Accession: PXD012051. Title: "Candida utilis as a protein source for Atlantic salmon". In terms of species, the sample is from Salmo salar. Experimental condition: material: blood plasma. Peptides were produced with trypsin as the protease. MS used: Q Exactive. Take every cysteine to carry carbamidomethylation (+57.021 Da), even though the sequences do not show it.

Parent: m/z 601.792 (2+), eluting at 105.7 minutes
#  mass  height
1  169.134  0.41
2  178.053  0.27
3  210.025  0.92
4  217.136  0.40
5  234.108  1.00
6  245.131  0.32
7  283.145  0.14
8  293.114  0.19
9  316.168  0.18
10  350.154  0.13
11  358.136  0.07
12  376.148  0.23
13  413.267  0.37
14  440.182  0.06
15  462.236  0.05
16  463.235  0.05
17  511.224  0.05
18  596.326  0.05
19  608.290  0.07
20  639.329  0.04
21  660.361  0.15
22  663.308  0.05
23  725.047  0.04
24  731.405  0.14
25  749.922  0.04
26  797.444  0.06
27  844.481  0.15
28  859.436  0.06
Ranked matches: {"LMAFYETISQ": "likely"}
Observed mass: 1201.569 Da
Fragment assignments: 217.136 (a2); 234.108 (y2); 245.131 (b2); 316.168 (b3); 350.154 (internal-MAF); 440.182 (internal-FYE); 463.235 (b4); 608.290 (b5-18)